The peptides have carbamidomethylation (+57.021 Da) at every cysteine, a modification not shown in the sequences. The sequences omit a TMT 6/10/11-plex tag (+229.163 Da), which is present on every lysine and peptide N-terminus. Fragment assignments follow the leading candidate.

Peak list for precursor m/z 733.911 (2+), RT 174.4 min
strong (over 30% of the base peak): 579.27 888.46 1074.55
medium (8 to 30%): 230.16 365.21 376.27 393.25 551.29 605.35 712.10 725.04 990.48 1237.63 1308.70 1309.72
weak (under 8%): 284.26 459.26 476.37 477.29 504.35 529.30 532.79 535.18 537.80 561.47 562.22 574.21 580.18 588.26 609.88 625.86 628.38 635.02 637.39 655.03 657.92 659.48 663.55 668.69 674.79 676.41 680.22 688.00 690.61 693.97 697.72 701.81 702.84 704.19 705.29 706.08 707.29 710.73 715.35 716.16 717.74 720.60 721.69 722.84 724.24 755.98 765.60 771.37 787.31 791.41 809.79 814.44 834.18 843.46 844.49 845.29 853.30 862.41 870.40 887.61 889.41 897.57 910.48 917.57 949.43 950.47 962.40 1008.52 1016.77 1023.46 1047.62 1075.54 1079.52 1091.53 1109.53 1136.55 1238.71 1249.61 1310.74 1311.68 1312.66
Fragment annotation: 365.21: a1, 376.27: y1, 393.25: b1, 477.29: y2, 537.80: y6²⁺, 551.29: a2, 579.27: b2, 580.18: b2 M+1, 605.35: y3, 676.41: b3, 725.04: precursor-H2O²⁺, 791.41: y4, 862.41: b4, 870.40: y5-H2O, 888.46: y5, 889.41: y5 M+1, 962.40: a5, 990.48: b5, 1074.55: y6, 1075.54: y6 M+1, 1091.53: b6
Sequence: YWPWQTK
Estimated confidence: 0.99
Alternative assignments: none close
Theoretical neutral mass: 1465.8124 Da | Backbone bonds with an ion: 6 of 6 | Observed mass: 1465.807 Da | Cleavage: one end was not made by the enzyme

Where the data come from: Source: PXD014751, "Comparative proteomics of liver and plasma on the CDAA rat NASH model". Sample organism: Rattus norvegicus. The sample: strain: Han Wistar (RjHan:WI); time: 12 weeks on diet; diet: CDAA and CSAA animals mixed in one TMT plex. Cleavage enzyme: trypsin. Mass spectrometer Orbitrap Fusion Lumos, fragmentation CID. Fragment m/z values are accurate only to about 0.5.